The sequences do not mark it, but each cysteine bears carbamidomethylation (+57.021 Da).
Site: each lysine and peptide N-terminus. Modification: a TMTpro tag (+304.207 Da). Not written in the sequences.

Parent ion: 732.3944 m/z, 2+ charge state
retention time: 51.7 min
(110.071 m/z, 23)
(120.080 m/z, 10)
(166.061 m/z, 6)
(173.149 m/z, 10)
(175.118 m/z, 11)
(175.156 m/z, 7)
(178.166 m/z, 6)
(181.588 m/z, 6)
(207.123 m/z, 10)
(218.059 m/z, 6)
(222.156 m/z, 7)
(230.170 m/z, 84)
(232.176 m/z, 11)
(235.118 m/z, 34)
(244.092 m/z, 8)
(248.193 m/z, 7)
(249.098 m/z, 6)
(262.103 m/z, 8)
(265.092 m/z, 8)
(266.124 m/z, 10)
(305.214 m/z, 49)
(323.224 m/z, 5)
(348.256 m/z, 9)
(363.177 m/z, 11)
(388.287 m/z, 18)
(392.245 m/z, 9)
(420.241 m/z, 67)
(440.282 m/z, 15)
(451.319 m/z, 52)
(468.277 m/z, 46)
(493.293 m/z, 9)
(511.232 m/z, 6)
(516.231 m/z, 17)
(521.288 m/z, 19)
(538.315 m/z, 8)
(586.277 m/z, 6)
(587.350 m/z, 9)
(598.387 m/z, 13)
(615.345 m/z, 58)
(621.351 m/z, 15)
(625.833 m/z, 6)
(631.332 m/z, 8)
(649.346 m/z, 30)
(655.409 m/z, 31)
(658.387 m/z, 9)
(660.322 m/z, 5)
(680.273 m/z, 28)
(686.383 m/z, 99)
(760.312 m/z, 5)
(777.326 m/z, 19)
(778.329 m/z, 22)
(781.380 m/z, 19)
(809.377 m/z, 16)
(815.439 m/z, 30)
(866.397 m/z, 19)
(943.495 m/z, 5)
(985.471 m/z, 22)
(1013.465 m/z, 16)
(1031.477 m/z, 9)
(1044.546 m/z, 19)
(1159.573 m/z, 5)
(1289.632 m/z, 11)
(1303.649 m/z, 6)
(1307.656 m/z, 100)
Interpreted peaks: 120.080 -> imm F, 305.214 -> intact tag, 392.245 -> a1, 420.241 -> b1, 451.319 -> y1, 493.293 -> a2, 521.288 -> b2, 598.387 -> y2, 621.351 -> a3, 631.332 -> b3-H2O, 649.346 -> b3, 655.409 -> y3, 781.380 -> a4, 809.377 -> b4, 815.439 -> y4, 866.397 -> b5, 943.495 -> y5, 985.471 -> a6, 1013.465 -> b6, 1044.546 -> y6
ID: DTQCGFK
Match probability: 0.99
PTMs: only the fixed ones | Theoretical neutral mass: 1462.7735 Da | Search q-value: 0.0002 | Taxon: Mus musculus | Precursor neutral mass: 1462.774 Da | Stretches of unproven order: none

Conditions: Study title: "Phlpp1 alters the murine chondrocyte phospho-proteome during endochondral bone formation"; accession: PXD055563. Derived from Mus musculus. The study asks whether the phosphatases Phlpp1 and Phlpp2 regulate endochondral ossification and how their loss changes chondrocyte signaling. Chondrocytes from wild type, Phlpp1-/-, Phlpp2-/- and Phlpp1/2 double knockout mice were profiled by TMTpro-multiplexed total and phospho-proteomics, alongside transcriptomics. Cleaved with trypsin. The instrument in this experiment was Orbitrap Fusion Lumos.